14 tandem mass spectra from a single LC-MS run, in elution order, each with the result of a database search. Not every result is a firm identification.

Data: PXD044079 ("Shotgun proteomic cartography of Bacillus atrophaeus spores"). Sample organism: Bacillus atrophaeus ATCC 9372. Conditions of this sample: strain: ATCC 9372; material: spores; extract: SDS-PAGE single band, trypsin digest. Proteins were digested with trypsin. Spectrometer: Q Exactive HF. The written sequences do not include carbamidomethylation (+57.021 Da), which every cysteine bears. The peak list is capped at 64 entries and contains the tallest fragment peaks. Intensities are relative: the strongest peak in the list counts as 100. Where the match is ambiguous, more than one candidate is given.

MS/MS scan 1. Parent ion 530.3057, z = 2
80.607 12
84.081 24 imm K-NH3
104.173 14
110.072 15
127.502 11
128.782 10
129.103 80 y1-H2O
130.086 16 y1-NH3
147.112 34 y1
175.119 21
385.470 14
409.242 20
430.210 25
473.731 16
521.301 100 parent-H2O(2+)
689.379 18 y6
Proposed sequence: KELDDAIKK
Assignment confidence: more likely than not, 70%

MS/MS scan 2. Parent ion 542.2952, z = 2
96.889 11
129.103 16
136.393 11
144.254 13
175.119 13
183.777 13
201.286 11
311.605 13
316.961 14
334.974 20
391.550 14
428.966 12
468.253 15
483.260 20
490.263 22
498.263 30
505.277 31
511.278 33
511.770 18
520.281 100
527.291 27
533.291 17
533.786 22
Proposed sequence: unassigned

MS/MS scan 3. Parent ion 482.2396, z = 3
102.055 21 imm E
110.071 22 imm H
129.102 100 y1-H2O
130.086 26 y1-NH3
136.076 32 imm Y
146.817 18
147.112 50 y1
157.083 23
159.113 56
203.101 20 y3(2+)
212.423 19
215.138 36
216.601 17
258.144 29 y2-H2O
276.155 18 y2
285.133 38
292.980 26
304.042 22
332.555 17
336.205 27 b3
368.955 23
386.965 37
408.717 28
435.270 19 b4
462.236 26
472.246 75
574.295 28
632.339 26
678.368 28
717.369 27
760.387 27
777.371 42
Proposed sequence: VVHVYQENAEEK
Assignment confidence: highly likely, 85%
Mass error: -1.7 ppm
From protein: Na+/H+ antiporter (BATR1942_03465, A0ABN3ZA87)
Position in protein: 429-440
Order not shown by the fragments: V1-H3, Y5-A9

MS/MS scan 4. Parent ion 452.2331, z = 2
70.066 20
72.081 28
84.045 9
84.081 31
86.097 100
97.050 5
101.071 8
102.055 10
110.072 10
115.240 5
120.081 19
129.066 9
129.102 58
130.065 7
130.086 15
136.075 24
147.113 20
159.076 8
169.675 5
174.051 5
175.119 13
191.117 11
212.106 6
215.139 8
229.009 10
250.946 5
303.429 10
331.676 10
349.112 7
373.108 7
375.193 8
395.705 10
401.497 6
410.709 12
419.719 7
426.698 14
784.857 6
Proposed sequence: unidentified

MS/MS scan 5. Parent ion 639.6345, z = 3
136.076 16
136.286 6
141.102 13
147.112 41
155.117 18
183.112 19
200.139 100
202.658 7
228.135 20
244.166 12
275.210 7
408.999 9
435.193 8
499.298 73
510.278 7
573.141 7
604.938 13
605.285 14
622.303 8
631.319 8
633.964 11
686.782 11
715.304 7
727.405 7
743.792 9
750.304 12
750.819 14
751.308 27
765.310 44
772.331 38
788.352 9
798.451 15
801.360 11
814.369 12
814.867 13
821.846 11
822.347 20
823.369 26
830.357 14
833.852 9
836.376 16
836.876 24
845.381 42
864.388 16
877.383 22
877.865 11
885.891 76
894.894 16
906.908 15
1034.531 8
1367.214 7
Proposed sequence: none found

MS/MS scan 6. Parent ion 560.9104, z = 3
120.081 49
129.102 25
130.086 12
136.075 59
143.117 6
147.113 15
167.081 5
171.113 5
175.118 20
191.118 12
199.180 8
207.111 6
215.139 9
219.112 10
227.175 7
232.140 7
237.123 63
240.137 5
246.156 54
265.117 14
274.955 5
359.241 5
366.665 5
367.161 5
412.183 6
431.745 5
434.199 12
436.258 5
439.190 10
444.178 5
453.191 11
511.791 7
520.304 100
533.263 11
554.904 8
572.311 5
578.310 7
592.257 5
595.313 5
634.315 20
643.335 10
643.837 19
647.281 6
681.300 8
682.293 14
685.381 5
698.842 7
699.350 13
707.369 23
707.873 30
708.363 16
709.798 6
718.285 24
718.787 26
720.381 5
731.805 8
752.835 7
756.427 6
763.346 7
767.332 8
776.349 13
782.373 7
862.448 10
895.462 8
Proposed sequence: no confident match

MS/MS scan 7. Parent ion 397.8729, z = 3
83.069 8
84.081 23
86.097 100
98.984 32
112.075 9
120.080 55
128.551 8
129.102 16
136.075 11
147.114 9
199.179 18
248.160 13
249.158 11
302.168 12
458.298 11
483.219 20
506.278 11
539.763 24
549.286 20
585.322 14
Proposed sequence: no peptide assigned

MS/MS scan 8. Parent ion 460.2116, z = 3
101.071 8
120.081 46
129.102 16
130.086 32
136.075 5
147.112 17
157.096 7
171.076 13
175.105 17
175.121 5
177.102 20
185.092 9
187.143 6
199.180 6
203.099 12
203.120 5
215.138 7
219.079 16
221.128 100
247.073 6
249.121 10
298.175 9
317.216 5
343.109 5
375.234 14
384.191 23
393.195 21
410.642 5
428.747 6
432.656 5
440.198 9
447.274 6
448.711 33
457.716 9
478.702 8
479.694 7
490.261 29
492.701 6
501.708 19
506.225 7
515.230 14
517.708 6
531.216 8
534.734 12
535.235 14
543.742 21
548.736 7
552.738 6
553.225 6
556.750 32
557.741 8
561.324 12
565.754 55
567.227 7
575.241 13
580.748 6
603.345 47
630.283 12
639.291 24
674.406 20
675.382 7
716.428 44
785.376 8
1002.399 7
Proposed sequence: none found

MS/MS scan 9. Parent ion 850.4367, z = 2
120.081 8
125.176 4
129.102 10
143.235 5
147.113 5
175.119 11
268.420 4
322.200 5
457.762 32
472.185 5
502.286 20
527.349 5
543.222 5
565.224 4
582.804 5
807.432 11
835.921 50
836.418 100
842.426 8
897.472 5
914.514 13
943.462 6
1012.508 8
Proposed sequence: no reliable match

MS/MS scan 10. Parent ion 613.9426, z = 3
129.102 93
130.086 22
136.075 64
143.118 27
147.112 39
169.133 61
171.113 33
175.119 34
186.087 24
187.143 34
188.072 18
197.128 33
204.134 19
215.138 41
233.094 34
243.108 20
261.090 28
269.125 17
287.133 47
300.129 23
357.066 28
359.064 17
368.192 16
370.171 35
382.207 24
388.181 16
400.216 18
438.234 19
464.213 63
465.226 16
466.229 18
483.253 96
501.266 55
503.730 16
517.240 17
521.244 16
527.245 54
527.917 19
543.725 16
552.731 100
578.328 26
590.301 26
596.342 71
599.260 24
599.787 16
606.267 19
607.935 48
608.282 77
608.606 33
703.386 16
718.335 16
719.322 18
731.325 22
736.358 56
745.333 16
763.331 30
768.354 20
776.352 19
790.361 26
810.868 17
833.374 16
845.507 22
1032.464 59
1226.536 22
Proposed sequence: no peptide assigned

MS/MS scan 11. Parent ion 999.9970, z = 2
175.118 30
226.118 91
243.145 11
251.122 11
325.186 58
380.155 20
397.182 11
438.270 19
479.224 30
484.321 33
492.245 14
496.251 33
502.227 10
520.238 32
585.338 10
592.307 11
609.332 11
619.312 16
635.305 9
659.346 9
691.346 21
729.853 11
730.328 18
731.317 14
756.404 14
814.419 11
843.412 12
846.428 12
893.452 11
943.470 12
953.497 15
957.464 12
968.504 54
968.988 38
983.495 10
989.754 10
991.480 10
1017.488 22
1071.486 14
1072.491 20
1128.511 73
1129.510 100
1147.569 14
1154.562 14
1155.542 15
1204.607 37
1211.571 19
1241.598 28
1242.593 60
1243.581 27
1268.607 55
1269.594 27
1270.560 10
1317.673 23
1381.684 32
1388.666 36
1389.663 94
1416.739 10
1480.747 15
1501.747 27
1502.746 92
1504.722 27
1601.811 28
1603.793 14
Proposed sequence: unassigned
Some peaks fit a peptide that may have been co-isolated: GNPQVIFIGNNISSSYMR (2+, m/z 999.00): 175.118: y1, 397.182: b4, 496.251: b5, 609.332: b6, 756.404: b7, 1071.486: y9, 1128.511: y10, 1241.598: y11, 1388.666: y12, 1501.747: y13

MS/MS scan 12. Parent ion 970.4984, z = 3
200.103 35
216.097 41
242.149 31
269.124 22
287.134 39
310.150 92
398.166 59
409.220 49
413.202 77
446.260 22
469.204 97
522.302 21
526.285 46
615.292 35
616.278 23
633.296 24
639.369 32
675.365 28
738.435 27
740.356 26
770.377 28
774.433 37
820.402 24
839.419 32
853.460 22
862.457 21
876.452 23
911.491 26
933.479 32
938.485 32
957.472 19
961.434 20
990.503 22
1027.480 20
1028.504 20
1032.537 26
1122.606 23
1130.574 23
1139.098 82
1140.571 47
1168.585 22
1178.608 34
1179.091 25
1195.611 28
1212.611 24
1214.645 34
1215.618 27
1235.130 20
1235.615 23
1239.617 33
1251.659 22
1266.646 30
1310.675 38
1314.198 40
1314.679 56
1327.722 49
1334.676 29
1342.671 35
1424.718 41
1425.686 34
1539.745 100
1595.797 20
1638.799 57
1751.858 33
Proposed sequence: unidentified
Some peaks fit a peptide that may have been co-isolated: QASQAFPSIDILVNNAAEQHVQTGIEK (3+, m/z 970.17): 200.103: b2, 287.134: b3, 446.260: y4, 633.296: b6, 675.365: y6, 774.433: y7, 911.491: y8, 1310.675: y12, 1424.718: y13

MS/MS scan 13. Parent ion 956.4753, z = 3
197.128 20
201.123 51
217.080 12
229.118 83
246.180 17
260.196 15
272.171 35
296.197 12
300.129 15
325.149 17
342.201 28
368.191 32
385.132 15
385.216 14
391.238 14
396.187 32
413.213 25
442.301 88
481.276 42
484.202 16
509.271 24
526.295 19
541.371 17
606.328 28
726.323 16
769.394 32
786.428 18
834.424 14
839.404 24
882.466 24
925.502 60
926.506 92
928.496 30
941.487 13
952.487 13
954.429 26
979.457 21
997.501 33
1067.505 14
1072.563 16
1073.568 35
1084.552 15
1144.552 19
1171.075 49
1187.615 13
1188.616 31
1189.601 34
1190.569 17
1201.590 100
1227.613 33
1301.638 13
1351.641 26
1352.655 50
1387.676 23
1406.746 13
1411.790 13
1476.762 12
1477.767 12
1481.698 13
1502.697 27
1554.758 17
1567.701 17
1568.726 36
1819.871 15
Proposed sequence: no reliable match

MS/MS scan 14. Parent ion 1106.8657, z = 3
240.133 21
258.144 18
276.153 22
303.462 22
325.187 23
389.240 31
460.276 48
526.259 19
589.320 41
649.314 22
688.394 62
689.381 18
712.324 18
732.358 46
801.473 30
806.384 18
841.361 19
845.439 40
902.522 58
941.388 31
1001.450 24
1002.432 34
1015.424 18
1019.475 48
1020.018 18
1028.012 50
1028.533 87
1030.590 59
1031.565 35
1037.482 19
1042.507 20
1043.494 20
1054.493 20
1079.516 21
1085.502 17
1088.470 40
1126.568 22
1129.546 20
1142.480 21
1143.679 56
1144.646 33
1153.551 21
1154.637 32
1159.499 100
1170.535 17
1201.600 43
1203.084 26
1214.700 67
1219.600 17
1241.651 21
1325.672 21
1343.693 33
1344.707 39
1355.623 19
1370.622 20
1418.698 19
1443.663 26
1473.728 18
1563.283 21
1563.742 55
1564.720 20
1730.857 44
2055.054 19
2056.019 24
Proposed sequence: none found